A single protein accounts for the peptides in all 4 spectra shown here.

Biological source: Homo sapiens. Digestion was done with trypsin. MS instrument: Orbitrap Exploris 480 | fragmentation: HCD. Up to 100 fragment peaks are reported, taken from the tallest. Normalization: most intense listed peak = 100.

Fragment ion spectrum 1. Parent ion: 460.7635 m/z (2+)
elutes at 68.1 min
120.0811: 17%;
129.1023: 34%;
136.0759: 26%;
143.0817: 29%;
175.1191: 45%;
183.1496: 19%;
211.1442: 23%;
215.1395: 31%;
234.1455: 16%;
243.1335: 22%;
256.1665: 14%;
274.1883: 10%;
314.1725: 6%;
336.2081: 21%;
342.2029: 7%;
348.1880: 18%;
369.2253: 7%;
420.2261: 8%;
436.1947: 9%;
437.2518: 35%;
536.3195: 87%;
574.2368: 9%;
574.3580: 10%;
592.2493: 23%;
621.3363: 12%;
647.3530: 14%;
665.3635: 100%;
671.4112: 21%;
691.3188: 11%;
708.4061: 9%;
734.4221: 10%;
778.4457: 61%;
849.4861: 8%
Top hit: AALEVYVR
Chance of being right: 99%
What each peak is: y1 = 175.1191; y2 = 274.1883; y3 = 437.2518; y4 = 536.3195; y5 = 665.3635; y6 = 778.4457; y7 = 849.4861; b2 = 143.0817; b3 = 256.1665; y3-NH3 = 420.2261; y5-H2O = 647.3530; int. LE-CO = 215.1395; int. LE = 243.1335; int. ALE = 314.1725; int. LEV = 342.2029; imm Y = 136.0759

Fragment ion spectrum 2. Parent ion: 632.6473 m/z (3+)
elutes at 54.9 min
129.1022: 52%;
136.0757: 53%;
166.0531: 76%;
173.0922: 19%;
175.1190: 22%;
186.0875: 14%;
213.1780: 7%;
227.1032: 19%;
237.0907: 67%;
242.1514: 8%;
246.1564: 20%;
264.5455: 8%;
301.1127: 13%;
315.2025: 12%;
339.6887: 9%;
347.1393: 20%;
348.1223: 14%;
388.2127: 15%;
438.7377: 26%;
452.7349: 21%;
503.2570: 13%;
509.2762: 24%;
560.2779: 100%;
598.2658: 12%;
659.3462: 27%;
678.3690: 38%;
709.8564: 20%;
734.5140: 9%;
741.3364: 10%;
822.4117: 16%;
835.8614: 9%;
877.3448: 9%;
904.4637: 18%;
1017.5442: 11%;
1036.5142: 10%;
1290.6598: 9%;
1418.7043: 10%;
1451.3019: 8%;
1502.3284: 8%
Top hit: KIHNANPELTDGQIQAM[Oxidation]
Chance of being right: 99%
What each peak is: y1 = 166.0531; y2 = 237.0907; b6 = 678.3690; b6²⁺ = 339.6887; b7²⁺ = 388.2127; b8 = 904.4637; b8²⁺ = 452.7349; b9 = 1017.5442; b9²⁺ = 509.2762; b12 = 1290.6598; b13 = 1418.7043; b13²⁺ = 709.8564; y2-CH4SO = 173.0922; y3-H2O = 347.1393; y3-NH3 = 348.1223; int. DGQ = 301.1127

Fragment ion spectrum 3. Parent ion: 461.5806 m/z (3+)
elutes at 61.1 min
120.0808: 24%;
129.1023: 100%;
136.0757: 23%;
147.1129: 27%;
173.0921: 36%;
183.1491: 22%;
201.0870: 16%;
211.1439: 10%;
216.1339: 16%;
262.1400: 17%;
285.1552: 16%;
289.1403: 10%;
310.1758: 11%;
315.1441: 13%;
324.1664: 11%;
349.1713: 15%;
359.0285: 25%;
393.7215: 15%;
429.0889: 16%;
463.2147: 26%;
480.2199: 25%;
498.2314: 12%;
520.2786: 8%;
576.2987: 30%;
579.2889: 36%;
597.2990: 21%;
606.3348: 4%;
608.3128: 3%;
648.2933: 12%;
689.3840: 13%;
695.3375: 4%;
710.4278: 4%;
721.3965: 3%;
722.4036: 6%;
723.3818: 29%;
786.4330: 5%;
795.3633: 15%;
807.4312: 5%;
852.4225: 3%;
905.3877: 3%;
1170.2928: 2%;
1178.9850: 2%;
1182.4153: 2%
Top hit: SVHSSVPLLNSKD
Chance of being right: 99%
What each peak is: y2 = 262.1400; y3 = 349.1713; y4 = 463.2147; y5 = 576.2987; y6 = 689.3840; y7 = 786.4330; y7²⁺ = 393.7215; b3 = 324.1664; b5 = 498.2314; b6 = 597.2990; b8 = 807.4312; b5-H2O = 480.2199; b6-H2O = 579.2889

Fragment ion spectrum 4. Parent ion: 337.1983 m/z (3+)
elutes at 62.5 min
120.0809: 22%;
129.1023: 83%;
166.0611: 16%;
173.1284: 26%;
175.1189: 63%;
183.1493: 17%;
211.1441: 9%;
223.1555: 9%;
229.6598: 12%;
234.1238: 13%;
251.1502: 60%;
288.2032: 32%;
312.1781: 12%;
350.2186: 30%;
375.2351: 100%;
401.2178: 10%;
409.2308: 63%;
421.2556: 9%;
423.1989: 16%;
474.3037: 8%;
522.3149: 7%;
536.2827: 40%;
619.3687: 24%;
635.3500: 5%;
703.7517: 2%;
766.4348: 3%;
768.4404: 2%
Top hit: LHVADVSLR
Chance of being right: 99%
What each peak is: y1 = 175.1189; y2 = 288.2032; y3 = 375.2351; y4 = 474.3037; b2 = 251.1502; b3 = 350.2186; b4 = 421.2556; b5 = 536.2827; b6 = 635.3500; b8-H2O²⁺ = 409.2308; a2 = 223.1555; int. HVAD = 423.1989

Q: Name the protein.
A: Acetyl-CoA carboxylase 1 (ACACA, Q13085).